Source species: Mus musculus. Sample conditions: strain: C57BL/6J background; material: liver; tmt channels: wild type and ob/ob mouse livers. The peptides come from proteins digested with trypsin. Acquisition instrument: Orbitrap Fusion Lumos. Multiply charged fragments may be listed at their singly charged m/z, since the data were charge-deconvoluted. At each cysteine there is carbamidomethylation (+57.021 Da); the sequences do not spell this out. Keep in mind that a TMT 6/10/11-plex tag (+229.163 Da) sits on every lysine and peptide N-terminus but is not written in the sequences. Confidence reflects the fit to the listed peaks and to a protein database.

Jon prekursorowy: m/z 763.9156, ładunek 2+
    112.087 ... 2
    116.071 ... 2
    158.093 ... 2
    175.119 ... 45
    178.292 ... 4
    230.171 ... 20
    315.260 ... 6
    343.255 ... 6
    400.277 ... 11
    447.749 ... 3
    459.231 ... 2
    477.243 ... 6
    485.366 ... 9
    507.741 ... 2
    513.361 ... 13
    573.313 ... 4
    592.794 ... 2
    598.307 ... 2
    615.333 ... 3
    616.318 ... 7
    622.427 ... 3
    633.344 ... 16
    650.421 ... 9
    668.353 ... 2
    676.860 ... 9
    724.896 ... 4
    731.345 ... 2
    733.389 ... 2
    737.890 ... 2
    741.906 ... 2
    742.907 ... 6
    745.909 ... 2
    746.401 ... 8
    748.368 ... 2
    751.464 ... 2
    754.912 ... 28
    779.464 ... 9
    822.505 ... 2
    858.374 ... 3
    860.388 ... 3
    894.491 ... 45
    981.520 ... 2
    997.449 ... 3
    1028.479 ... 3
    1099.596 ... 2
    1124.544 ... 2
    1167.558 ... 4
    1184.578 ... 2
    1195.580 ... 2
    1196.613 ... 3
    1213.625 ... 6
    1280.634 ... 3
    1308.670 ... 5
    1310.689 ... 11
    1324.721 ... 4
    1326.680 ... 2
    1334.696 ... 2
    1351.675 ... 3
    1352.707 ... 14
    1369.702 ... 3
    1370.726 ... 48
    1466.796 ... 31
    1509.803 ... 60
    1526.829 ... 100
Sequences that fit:
* LGIHEDSTNRR [99%]
PTMs: only the fixed ones | Bonds covered: 9 of 10 | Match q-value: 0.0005 | From protein: Heat shock protein HSP 90-beta (Hsp90ab1, P11499) | Protein's organism: Mus musculus | Precursor neutral mass: 1525.817 Da | Order not fixed by the main ion series: T8-N9
Identified fragments: 112.087 imm R-17; 158.093 y1-17; 175.119 y1; 230.171 tag ion; 315.260 a1; 343.255 b1; 400.277 b2; 447.749 b6(2+); 459.231 internal STNR; 485.366 a3; 507.741 y8(2+); 513.361 b3; 592.794 y10(2+); 615.333 y5-18; 616.318 y5-17; 622.427 a4; 633.344 y5; 650.421 b4; 668.353 b10-17(2+); 676.860 b10(2+); 731.345 y6-17; 748.368 y6; 751.464 a5; 754.912 p-18(2+); 779.464 b5; 860.388 y7-17; 894.491 b6; 981.520 b7; 997.449 y8-17; 1167.558 y10-17; 1184.578 y10; 1196.613 b9; 1324.721 a10; 1334.696 b10-18; 1352.707 b10; 1526.829 p